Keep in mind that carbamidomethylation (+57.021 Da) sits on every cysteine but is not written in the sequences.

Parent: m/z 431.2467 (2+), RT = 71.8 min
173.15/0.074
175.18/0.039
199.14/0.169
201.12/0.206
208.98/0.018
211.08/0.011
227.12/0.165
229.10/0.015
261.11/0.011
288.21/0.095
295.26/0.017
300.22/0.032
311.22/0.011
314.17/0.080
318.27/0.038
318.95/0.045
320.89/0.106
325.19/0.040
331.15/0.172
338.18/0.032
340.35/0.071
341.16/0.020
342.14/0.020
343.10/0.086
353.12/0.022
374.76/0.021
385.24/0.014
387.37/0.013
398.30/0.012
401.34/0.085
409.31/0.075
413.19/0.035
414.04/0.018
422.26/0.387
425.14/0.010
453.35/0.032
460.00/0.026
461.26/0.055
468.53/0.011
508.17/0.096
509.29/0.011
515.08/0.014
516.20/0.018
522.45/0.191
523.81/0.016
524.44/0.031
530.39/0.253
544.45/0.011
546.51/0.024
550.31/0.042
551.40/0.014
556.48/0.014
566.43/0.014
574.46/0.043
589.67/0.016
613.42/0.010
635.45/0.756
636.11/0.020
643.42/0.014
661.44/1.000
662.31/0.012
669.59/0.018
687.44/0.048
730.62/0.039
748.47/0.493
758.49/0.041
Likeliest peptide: ISMEILR
ID confidence: confident
Mods: none
Formula: C37H68N10O11S
Monoisotopic mass: 860.4790 Da
Precursor mass error: -0.1 ppm
Intensity explained: 54%
Bond coverage: 6 of 6
Stretches of unproven order: none
Matched peaks: {"y1": 175.18, "y2": 288.21, "y3": 401.34, "y4": 530.39, "y5": 661.44, "y5++": 331.15, "y6": 748.47, "y6++": 374.76, "b2": 201.12, "b4": 461.26, "b5": 574.46, "b6": 687.44, "b3-H2O": 314.17, "a2": 173.15, "parent-H2O++": 422.26, "y5 isotope": 662.31}

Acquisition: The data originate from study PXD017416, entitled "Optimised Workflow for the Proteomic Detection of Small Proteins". Sample from Bacillus subtilis subsp. subtilis str. 168. Sample conditions: strain: 168 trp+; material: cells; extract: trypsin digest; method: LTQ Orbitrap Elite, CID. Proteolysis was carried out with trypsin. Peptides were fragmented with CID. Fragment masses are of low resolution, good to about 0.5 m/z.